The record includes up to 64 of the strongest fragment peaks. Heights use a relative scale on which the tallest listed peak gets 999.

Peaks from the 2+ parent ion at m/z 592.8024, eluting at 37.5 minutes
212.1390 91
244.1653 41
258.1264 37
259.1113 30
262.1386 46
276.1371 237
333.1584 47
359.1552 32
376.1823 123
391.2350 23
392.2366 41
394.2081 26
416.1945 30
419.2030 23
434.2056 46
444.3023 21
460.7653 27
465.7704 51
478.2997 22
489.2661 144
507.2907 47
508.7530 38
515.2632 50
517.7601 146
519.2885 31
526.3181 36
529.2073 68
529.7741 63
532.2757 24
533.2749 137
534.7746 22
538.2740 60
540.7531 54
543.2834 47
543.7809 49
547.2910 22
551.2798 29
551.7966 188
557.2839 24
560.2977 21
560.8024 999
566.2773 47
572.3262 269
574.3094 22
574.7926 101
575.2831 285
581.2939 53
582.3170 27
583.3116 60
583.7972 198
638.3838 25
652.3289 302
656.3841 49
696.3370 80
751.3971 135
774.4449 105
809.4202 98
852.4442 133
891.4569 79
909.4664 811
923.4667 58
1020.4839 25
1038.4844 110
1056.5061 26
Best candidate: M[Oxidation]KGTVYLNDK
Conf.: 99%
Molecular formula: C51H85N13O17S; Bond coverage: 9 of 9; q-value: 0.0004; Precursor neutral mass: 1183.590 Da
Peak labels: 560.8024 parent-CH4SO++, 909.4664 y8, 652.3289 y5, 276.1371 b2, 583.7972 parent-H2O++, 489.2661 y4, 533.2749 b5, 751.3971 y6, 852.4442 y7, 376.1823 y3, 1038.4844 b9, 809.4202 b7, 212.1390 b2-CH4SO, 696.3370 b6, 891.4569 y8-H2O, 923.4667 b8, 515.2632 b5-H2O, 333.1584 b3, 262.1386 y2, 434.2056 b4, 258.1264 b2-H2O, 359.1552 y3-NH3, 519.2885 y9++, 259.1113 b2-NH3, 416.1945 b4-H2O, 1020.4839 b9-H2O

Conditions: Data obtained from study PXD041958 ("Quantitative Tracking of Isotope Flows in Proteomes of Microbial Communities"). Experimental condition: organism: acid mine drainage microbial community; material: biofilm; time: time point 0; setting: laboratory bioreactor, 40 °C, aerobic. Proteolysis: trypsin. Instrument: LTQ Orbitrap Velos (fragmentation by CID).